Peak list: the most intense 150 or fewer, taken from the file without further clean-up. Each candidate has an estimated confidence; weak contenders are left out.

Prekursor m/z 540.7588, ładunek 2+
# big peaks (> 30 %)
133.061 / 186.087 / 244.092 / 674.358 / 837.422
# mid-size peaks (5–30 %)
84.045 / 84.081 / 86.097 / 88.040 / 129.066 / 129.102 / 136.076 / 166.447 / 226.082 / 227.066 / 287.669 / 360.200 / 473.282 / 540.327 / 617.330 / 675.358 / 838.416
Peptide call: DQYGGSLANR (prob. 99%)
Modifications: none | Theoretical neutral mass: 1079.4996 Da | Share of listed intensity explained: 73% | Bonds covered: 5 of 9 | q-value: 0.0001 | Source protein: NADH:flavin oxidoreductase/NADH oxidase N-terminal domain-containing protein (CHLRE_01g050150v5, A0A2K3E7Z6) | Location: 244-253 | Neutral mass: 1079.503 Da | Order not shown by the fragments: D1-Q2, G5-S6, A8-R10
Marked peaks:
  84.05 imm Q-NH3
  86.10 imm L/I
  88.04 a1
  136.08 imm Y
  186.09 internal AN
  226.08 b2-H2O
  227.07 b2-NH3
  244.09 b2
  360.20 y3
  473.28 y4
  617.33 y6
  674.36 y7
  675.36 y7 13C
  837.42 y8

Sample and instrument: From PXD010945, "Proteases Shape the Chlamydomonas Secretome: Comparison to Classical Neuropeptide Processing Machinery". The sample under study is from Chlamydomonas reinhardtii. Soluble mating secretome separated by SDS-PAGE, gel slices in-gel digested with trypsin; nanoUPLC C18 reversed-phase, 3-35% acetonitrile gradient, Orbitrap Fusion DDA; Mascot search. The sample: material: soluble secretome of mating gametes; extract: SDS-PAGE gel slice, tryptic digest. Protease for the digest: trypsin. The mass spectrometer used for acquisition was Orbitrap Fusion.